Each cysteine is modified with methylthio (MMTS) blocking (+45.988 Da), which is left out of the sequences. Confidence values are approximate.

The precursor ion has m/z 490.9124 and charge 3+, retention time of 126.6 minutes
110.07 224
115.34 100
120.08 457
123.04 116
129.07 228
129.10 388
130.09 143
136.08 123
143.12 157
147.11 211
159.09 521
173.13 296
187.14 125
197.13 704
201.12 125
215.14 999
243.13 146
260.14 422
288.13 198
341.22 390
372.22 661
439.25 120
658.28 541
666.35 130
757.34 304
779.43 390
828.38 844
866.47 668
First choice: EILTWAVCHPGAK, 99%
Modified residues: only the fixed ones
Elemental formula: C66H103N17O17S2
Mass error: -0.4 ppm
Share of listed intensity explained: 62%
Backbone bonds with an ion: 6 of 12
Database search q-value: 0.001
Protein: Phosphatidylglycerol phospholipase C (PGC1, Q08959)
Organism: Saccharomyces cerevisiae
Precursor neutral mass: 1469.715 Da
Peak annotations:
110.07 224 immonium H
115.34 100 unknown
120.08 457 unknown
123.04 116 unknown
129.07 228 internal-GA
129.10 388 y1-H2O
130.09 143 y1-NH3
136.08 123 unknown
143.12 157 unknown
147.11 211 y1
159.09 521 immonium W
173.13 296 unknown
187.14 125 unknown
197.13 704 unknown
201.12 125 y2-NH3
215.14 999 a2
243.13 146 b2
260.14 422 internal-TW-CO
288.13 198 internal-TW
341.22 390 unknown
372.22 661 y4
439.25 120 b4-H2O
658.28 541 y6
666.35 130 unknown
757.34 304 y7
779.43 390 unknown
828.38 844 y8
866.47 668 unknown

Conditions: The sample comes from Saccharomyces cerevisiae. The sample: material: whole cell lysate, affinity pulldown eluate; medium: YPD; time: mid-exponential phase. Protease for the digest: trypsin. Source instrument: Q Exactive.